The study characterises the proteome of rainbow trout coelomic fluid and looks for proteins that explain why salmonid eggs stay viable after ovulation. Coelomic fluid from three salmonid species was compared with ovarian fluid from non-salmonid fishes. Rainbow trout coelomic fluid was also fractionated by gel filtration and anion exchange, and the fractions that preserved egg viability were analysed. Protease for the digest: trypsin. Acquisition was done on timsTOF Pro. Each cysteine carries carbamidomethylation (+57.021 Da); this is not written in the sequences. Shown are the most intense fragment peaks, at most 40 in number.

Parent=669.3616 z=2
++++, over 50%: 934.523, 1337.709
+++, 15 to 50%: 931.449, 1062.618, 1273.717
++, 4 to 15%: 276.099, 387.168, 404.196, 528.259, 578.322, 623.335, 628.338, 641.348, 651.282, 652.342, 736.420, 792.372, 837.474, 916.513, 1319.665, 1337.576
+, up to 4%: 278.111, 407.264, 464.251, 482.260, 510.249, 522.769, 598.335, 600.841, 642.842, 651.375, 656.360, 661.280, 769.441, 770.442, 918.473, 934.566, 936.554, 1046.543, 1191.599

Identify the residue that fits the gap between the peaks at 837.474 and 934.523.
Observed 97.049, residue mass 97.053, matched to proline (P).

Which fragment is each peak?
407.26: y3 +IFK
623.34: y5 +TD
736.42: y6 +L
837.47: y7 +T
934.52: y8 +P
1062.62: y9 +K
276.10: b2 +M(ox)Q
404.20: b3 +K
931.45: b8
522.77: b9(2+) +I
1191.60: b10 +F
916.51: y8-H2O
387.17: b3-NH3
651.38: b6-CH4SO
1337.71: prec
641.35: int(PTLTDI)

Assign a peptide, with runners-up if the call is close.
M(ox)QKPTLTDIFK [99%]

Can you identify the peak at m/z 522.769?
The peak at m/z 522.769 is b9(2+): the first 9 residues (MQKPTLTDI), charge 2+.

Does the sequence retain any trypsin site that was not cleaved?
No missed cleavages.